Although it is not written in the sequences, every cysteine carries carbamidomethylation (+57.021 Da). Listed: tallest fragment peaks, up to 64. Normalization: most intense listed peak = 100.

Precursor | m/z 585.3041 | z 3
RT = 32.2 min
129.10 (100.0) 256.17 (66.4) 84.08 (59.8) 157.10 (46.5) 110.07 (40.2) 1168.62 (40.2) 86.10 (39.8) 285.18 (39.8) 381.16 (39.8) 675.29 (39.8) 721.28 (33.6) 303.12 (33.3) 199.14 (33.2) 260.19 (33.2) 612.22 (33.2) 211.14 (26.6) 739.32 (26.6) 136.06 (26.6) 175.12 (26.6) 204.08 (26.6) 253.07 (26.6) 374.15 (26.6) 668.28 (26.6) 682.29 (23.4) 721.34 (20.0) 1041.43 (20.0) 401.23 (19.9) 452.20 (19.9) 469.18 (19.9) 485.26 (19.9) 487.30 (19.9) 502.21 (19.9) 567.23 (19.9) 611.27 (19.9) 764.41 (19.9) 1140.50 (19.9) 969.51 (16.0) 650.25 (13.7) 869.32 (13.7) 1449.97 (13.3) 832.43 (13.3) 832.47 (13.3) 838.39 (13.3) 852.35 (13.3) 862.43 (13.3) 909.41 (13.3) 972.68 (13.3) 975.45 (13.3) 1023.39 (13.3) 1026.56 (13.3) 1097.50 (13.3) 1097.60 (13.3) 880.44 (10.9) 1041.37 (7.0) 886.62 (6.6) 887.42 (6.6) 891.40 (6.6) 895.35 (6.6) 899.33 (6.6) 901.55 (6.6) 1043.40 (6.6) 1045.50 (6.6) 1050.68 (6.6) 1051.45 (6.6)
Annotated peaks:
- 260.19: y2 +LK
- 832.43: y8
- 969.51: y9 +H
- 485.26: y9^2
- 1026.56: y10 +G
- 1097.60: y11 +A
- 1168.62: y12 +A
- 157.10: b2 +GV
- 256.17: b3 +V
- 129.10: a2
- 303.12: int(ACA)
- 374.15: int(ACAA)
- 381.16: int(AGHD)
- 86.10: immonium L/I
- 110.07: immonium H
Top candidate: GVVVACAAGHDADTAVLK (prob. 90%)
Mods: only the fixed ones; Elemental formula: C74H124N22O25S; Calculated mass: 1752.8829 Da; Error: +4.3 ppm; Matched intensity: 37%; Backbone bonds with an ion: 8 of 17; Residues the ladder does not order: G1-V2, V4-C6, D11-V16, L17-K18

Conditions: Proteolysis was carried out with trypsin.